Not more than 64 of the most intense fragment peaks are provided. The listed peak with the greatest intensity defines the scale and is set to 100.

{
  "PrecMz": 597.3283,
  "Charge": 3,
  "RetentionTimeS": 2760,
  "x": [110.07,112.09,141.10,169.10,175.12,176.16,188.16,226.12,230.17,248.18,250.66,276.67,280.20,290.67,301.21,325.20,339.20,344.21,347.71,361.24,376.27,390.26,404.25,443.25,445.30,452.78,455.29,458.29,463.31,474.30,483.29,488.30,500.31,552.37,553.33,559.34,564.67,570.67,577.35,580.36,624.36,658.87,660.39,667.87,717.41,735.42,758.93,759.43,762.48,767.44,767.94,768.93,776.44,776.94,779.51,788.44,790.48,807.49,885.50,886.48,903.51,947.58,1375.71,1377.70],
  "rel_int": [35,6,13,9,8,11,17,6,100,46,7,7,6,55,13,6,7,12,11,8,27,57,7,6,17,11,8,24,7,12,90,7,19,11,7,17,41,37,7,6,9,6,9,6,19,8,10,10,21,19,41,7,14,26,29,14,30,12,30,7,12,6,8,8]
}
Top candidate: [TMT6plex]-NRPPLPAGT[Phospho]NSK[TMT6plex] (confidence 50%); or [TMT6plex]-NRPPLPAGTNS[Phospho]K[TMT6plex] (confidence 45%)
The fragments leave the site open.
From protein: Lamina-associated polypeptide 2, isoform alpha (TMPO, P42166); Residues: 49-60; Protein's organism: Homo sapiens; Neutral mass: 1788.963 Da
Fragment assignments under the best match: 112.09: immonium R-17; 141.10: PA-28 internal; 169.10: PA internal; 226.12: PAG internal; 230.17: whole tag; 250.66: b2^2; 290.67: b3-17^2; 339.20: b4-17^2; 344.21: b1; 347.71: b4^2; 376.27: y1; 404.25: b5^2; 443.25: y7-98^2; 445.30: y2-18; 452.78: b6^2; 463.31: y2; 483.29: b2-17; 488.30: b7^2; 500.31: b2; 559.34: y3-18; 564.67: precursor-98^3; 577.35: y3; 658.87: b11-98^2; 660.39: y4-98; 717.41: y5-98; 788.44: y6-98; 790.48: b5-17; 885.50: y7-98

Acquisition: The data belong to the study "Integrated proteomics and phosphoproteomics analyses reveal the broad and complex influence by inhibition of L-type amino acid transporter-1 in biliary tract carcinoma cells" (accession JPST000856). The sample was prepared from Homo sapiens. Experimental condition: strain: KKU-213; material: biliary tract cancer cells; extract: IMAC phosphopeptide enrichment. Protein digestion was performed with trypsin. Instrument = Q Exactive.